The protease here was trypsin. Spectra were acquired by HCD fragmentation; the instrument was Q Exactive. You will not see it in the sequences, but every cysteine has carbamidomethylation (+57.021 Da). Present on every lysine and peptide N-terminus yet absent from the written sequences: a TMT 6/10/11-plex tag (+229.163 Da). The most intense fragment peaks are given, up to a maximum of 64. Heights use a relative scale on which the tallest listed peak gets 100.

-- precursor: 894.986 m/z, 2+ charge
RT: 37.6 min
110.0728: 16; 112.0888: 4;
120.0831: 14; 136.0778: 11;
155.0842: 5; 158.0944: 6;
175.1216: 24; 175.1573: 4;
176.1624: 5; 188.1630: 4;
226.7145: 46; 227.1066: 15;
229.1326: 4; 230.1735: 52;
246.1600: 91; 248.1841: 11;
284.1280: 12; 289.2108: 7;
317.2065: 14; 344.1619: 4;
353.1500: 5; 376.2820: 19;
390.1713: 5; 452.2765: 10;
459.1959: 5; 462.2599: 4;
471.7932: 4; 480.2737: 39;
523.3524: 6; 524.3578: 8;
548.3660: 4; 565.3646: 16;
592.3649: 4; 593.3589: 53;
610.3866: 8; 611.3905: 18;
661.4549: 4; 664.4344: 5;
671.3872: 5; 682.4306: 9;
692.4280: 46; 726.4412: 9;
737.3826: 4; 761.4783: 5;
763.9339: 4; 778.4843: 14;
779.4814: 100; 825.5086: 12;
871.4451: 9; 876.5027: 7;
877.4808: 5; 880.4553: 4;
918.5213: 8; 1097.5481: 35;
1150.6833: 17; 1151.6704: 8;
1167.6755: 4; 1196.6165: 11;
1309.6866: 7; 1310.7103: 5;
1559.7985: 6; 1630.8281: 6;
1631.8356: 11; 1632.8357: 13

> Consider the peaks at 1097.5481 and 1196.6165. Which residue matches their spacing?
For a gap of 99.0684, the match is valine (V), with residue mass 99.0684.

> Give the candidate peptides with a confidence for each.
SYIVPEYSFLDAR
Assignment confidence: confident, 99%

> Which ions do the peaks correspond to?
immonium R-NH3 112.09 | immonium F 120.08 | immonium Y 136.08 | y1-NH3 158.09 | y1 175.12 | int. PE 227.11 | y2-NH3 229.13 | cleaved tag 230.17 | y2 246.16 | a1 289.21 | b1 317.21 | y3-NH3 344.16 | int. PEY 390.17 | a2 452.28 | b2-H2O 462.26 | b2 480.27 | a3 565.36 | b3 593.36 | a4 664.43 | b4 692.43 | y7 871.45 | b6 918.52 | y9 1097.55 | y10 1196.62